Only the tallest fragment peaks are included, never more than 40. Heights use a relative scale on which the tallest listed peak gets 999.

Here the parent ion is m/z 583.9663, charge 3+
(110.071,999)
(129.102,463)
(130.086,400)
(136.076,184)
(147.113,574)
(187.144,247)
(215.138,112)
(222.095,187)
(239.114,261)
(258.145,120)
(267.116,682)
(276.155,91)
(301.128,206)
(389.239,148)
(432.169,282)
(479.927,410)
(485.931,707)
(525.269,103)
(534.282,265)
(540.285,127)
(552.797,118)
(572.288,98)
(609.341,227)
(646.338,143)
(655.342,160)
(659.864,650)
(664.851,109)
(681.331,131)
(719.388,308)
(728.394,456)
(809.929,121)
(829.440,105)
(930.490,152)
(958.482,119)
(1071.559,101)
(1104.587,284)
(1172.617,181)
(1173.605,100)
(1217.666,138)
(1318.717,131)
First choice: MYHTITLTREDLEK (confidence 99%)
Share of listed intensity explained: 79%
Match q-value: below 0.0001
Residues the ladder does not order: T6-D11
Explained peaks: 147.113 -> y1, 276.155 -> y2, 389.239 -> y3, 1104.587 -> y9, 552.797 -> y9^2, 1217.666 -> y10, 609.341 -> y10^2, 1318.717 -> y11, 659.864 -> y11^2, 728.394 -> y12^2, 485.931 -> y12^3, 809.929 -> y13^2, 540.285 -> y13^3, 432.169 -> b3, 267.116 -> b4^2, 681.331 -> b11^2, 129.102 -> y1-H2O, 130.086 -> y1-NH3, 258.145 -> y2-H2O, 719.388 -> y12-H2O^2, 187.144 -> int(TI-CO), 215.138 -> int(TI), 239.114 -> int(HT), 301.128 -> int(YH), 110.071 -> Imm-H, 136.076 -> Imm-Y

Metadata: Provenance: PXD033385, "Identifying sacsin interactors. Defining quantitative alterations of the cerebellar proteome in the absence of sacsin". Species in the dataset: Homo sapiens and Mus musculus. Experimental condition: strain: C57BL/6; material: cerebellum; genotype: Sacs knockout; extract: whole tissue lysate (8 M urea); method: Orbitrap Exploris 480. The digest was prepared with trypsin. Ions fragmented via HCD.